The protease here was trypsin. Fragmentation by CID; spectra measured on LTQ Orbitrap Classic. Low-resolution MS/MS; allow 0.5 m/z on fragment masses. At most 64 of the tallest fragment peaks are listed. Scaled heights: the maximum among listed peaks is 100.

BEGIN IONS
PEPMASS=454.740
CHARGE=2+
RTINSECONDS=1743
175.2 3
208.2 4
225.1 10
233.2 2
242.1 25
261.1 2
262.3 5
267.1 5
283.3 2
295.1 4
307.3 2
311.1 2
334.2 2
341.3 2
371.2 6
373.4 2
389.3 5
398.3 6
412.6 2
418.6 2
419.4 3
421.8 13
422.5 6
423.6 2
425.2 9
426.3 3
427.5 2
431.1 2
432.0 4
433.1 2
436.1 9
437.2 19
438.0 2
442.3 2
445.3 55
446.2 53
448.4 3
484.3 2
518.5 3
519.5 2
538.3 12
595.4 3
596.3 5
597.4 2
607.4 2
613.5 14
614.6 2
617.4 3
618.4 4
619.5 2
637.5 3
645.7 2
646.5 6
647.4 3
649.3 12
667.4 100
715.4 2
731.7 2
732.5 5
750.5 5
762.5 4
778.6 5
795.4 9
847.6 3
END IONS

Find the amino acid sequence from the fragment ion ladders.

Given a precursor m/z of 454.740 and a charge of 2+, the neutral mass equals 907.465 Da.

y series (read from the C-terminus; start 19.018, water plus a proton):
y2 262.3: +243.3 = a gap, perhaps D + K/Q, or E + N, or G + W, or R + S
y3 425.2: +162.9 = Y
y4 538.3: +113.1 = L/I
y5 667.4: +129.1 = E
y6 795.4: +128.0 = K/Q
What remains between the final y ion and the whole peptide (MH+)? 113.1 = L/I

b series, read from the N-terminus, starting from a proton (1.007):
b2 242.1: +241.1 = a gap, perhaps K/Q + L/I
b3 371.2: +129.1 = E
b? 762.5: +391.3 = a gap (residues unknown)
From: last b ion; to: whole peptide (MH+ - H2O); difference: 128.0 = K/Q

Joining the ladders at b 762.5 and y 262.3: 115.3 = D

Peptide match LQELYDK; calc. mass 907.465 Da. Telling L from I or K from Q takes more than these masses.

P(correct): 0.99
Fragment assignments: 667.4 [y(5)], 445.3 [p-H2O²⁺], 242.1 [b(2)], 538.3 [y(4)], 649.3 [y(5)-H2O], 225.1 [b(2)-NH3], 795.4 [y(6)], 425.2 [y(3)], 398.3 [y(6)²⁺], 371.2 [b(3)], 262.3 [y(2)], 762.5 [b(6)], 426.3 [y(3) isotope]